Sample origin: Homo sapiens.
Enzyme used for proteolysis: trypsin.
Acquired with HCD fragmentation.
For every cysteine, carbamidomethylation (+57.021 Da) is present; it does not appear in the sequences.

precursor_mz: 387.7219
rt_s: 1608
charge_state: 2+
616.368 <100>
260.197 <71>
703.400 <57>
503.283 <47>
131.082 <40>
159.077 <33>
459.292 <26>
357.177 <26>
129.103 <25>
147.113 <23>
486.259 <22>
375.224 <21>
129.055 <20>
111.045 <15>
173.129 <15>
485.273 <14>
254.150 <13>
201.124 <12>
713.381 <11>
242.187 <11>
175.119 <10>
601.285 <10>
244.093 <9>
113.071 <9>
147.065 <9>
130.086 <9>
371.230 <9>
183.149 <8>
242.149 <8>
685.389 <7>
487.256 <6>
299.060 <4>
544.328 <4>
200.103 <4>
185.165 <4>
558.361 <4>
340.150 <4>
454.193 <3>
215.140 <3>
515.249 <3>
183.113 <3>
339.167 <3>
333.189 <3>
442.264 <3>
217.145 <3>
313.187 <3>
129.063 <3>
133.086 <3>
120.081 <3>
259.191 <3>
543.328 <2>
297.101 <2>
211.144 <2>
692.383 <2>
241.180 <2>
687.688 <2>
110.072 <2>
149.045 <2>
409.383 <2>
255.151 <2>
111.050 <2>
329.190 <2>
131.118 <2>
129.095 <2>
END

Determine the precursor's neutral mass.
Neutral mass = 2 × (m/z − 1.00728) = 773.429 Da.

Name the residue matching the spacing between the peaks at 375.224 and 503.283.
Gap of 128.059 observed, consistent with residue mass 128.059 for glutamine (Q).

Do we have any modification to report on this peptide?
None to report.

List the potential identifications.
ASLQDLK, 99%

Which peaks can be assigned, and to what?
129.10 (y1-H2O); 130.09 (y1-NH3); 131.08 (a2); 147.11 (y1); 159.08 (b2); 173.13 (internal SL-CO); 183.11 (internal SL-H2O); 201.12 (internal SL); 242.15 (internal LQ); 242.19 (y2-H2O); 244.09 (internal QD); 254.15 (b3-H2O); 260.20 (y2); 357.18 (internal LQD); 375.22 (y3); 485.27 (y4-H2O); 486.26 (y4-NH3); 487.26 (a5); 503.28 (y4); 515.25 (b5); 616.37 (y5); 685.39 (y6-H2O); 703.40 (y6)